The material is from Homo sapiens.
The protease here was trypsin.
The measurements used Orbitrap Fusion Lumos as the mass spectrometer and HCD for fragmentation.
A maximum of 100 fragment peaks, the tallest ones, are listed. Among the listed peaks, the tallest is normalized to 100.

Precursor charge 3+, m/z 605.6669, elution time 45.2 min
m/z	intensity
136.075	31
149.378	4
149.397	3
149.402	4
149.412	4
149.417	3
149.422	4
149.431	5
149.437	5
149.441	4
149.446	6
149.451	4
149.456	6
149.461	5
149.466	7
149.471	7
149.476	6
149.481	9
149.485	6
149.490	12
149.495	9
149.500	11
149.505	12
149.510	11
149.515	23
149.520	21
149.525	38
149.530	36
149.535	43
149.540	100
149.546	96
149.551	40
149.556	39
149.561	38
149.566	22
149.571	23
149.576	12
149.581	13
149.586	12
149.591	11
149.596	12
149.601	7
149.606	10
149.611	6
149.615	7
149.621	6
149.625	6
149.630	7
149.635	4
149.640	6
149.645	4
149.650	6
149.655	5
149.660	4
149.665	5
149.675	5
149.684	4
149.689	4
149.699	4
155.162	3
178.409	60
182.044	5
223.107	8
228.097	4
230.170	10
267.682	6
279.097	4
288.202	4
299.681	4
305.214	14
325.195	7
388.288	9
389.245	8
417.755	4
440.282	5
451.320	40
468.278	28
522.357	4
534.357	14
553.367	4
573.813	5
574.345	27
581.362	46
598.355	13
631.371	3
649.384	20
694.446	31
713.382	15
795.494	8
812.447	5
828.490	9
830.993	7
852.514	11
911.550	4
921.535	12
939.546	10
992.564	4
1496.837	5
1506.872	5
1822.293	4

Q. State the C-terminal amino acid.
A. Lysine, symbol K.

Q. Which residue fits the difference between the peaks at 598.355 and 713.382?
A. The gap amounts to 115.027; the matching residue is aspartate (D) at residue mass 115.027.

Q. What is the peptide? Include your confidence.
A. [+304.2071]-YLLTGSYDM[+15.9949]K[+304.2071]
ID confidence: firm, 99%

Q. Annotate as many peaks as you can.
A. 581.36 b2, 451.32 y1, 136.08 immonium Y, 694.45 b3, 468.28 b1, 649.38 y3-CH4SO, 713.38 y3, 305.21 tag ion, 534.36 y2-CH4SO, 598.36 y2, 921.54 b6-H2O, 852.51 b5, 939.55 b6, 795.49 b4, 267.68 y2-CH4SO^2+, 440.28 a1, 812.45 y4-CH4SO, 553.37 a2, 911.55 a6, 299.68 y2^2+

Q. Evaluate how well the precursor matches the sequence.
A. The m/z should be 605.6666 in theory, so the error is +0.4 ppm.

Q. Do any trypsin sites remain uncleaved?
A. There are none.

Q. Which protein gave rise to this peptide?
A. WD repeat-containing protein 47 (WDR47, O94967), residues 856 to 865.